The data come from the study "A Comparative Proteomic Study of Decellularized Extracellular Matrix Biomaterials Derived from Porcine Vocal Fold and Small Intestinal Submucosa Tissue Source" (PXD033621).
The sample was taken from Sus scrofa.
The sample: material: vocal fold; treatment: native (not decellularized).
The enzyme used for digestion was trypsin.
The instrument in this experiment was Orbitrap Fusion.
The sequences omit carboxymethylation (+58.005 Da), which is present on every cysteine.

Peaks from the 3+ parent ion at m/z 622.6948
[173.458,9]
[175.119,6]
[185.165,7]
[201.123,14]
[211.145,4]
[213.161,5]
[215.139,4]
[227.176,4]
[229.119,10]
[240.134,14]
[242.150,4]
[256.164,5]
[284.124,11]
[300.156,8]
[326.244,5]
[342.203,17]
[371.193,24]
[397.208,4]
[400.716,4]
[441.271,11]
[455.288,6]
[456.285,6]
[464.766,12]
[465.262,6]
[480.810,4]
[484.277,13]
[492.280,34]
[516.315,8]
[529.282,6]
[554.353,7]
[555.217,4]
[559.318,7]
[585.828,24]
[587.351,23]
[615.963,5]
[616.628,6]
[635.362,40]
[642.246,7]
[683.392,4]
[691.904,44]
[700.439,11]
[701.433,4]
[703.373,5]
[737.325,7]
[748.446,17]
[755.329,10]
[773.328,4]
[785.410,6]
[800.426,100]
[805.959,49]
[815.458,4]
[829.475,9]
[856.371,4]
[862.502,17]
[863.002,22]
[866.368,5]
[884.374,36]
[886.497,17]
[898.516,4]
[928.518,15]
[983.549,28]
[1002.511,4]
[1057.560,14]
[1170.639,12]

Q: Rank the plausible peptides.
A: AAIDILVIEKPGSPSSIR
Conf.: very high

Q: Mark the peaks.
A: y(1)+ at 175.119 | int(LV-CO) at 185.165 | int(SI) at 201.123 | int(LV) at 213.161 | int(IL) at 227.176 | int(ID) at 229.119 | b(3)+ at 256.164 | int(AID) at 300.156 | int(ILV) at 326.244 | int(IDI) at 342.203 | b(4)+ at 371.193 | y(8)++ at 400.716 | int(DILV) at 441.271 | int(IDIL) at 455.288 | a(5)+ at 456.285 | y(9)++ at 464.766 | b(5)+ at 484.277 | y(10)++ at 529.282 | y(5)+ at 559.318 | y(11)++ at 585.828 | y(12)++ at 635.362 | y(13)-NH3++ at 683.392 | y(13)++ at 691.904 | y(7)+ at 703.373 | y(14)++ at 748.446 | y(8)+ at 800.426 | y(15)++ at 805.959 | y(16)++ at 862.502 | y(16)++ isotope at 863.002 | y(9)+ at 928.518 | y(10)+ at 1057.560 | y(11)+ at 1170.639
Further peaks fit a co-eluting peptide: GSDHSASLEPGELAELVR (3+, m/z 622.98): y(4)+ at 516.315 | b(6)+ at 555.217 | y(5)+ at 587.351 | b(7)+ at 642.246 | y(6)+ at 700.439 | b(8)+ at 755.329 | y(7)+ at 829.475 | b(9)+ at 884.374 | y(8)+ at 886.497 | y(9)+ at 983.549